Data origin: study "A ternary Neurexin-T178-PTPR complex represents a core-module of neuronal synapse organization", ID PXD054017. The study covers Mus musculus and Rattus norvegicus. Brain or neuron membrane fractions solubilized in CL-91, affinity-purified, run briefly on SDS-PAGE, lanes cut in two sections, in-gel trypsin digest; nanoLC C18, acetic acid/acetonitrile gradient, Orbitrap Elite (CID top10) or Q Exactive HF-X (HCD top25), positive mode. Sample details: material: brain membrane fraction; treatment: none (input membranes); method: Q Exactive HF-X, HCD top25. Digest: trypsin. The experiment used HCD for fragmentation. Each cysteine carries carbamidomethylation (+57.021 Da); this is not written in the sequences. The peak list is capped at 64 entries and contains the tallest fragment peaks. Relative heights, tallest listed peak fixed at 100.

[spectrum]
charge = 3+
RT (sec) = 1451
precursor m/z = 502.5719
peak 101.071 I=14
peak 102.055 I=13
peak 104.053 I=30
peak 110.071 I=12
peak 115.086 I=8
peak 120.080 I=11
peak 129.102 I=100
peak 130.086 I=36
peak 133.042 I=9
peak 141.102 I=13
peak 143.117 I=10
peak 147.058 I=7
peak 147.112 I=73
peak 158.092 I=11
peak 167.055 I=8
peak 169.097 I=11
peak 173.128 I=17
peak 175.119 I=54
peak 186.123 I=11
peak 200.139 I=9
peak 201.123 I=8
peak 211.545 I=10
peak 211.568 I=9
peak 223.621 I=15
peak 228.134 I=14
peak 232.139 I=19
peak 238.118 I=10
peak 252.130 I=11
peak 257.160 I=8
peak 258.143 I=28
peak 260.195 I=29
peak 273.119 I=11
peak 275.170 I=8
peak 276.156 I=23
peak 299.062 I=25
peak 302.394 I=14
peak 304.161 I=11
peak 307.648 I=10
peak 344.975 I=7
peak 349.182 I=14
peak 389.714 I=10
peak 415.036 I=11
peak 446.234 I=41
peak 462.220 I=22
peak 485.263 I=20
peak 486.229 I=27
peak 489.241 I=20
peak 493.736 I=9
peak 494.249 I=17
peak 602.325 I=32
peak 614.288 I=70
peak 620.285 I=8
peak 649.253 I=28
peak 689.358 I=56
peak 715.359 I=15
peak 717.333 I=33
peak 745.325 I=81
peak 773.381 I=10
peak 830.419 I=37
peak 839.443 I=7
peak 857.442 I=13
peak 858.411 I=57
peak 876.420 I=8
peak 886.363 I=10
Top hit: GKDSTCPASVGPSSR
Confidence: very high
Close rivals: none
Bonds covered: 8 of 14 | Protein: BTB/POZ domain-containing protein 8 (Btbd8, D3YUB6) | Position in protein: 704-718 | Organism: Mus musculus | Neutral mass: 1504.694 Da
Identified fragments:
689.358 y7
175.119 y1
446.234 y4
602.325 y6
649.253 b6
258.143 internal ASV
486.229 y5-NH3
223.621 y4²⁺
349.182 y3
857.442 y9
169.097 b2-NH3
186.123 b2
252.130 y5²⁺
158.092 y1-NH3
886.363 b9-H2O
133.042 imm. C(cam)
839.443 y9-H2O